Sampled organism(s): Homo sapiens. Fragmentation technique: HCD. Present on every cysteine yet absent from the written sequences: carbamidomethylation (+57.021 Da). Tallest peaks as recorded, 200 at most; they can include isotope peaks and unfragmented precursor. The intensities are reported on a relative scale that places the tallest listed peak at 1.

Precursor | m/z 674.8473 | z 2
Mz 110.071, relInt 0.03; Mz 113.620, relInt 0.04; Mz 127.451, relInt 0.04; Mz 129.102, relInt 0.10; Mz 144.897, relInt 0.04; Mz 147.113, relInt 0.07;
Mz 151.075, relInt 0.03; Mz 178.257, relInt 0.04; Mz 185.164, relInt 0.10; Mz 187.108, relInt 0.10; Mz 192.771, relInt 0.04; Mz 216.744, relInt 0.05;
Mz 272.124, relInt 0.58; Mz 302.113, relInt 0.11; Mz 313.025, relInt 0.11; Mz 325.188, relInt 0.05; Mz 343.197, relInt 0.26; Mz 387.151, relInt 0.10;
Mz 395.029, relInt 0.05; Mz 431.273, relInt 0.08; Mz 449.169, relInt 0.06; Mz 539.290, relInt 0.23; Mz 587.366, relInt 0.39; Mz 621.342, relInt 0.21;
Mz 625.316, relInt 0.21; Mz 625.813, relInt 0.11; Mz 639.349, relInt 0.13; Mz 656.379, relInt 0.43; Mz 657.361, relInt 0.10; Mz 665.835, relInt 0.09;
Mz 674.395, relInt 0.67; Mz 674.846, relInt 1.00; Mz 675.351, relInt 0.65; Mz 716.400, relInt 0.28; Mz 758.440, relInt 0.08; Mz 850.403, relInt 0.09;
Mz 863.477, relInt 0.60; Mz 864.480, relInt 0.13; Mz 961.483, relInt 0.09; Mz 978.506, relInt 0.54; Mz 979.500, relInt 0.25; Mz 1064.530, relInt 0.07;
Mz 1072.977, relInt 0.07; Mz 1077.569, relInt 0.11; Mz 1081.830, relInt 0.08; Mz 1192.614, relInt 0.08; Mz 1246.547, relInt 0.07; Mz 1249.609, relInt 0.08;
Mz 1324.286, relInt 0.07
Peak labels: {"147.113": "y1 +K", "431.273": "y3 +RQ", "587.366": "y5 +GV", "716.400": "y6 +E", "863.477": "y7 +F", "978.506": "y8 +D", "1077.569": "y9 +V", "539.290": "y9++", "1192.614": "y10 +D", "1249.609": "y11 +G", "625.316": "y11++", "272.124": "b3 +VGD", "961.483": "y8-NH3", "129.102": "a2", "665.835": "prec-H2O++", "674.846": "prec++", "387.151": "internal GDVD", "449.169": "internal DFEG", "625.813": "y11++ isotope", "675.351": "prec++ isotope", "864.480": "y7 isotope", "979.500": "y8 isotope"}
Putative IDs: {"VGDVDFEGVRQK": "99%"}
Chemical formula: C58H93N17O20
Matched intensity: 65%
Bonds covered: 9 of 11
From protein: Bifunctional methylenetetrahydrofolate dehydrogenase/cyclohydrolase, mitochondrial (MTHFD2, P13995)
Species: Homo sapiens
Neutral mass: 1347.680 Da
Order not shown by the fragments: G8-V9, R10-Q11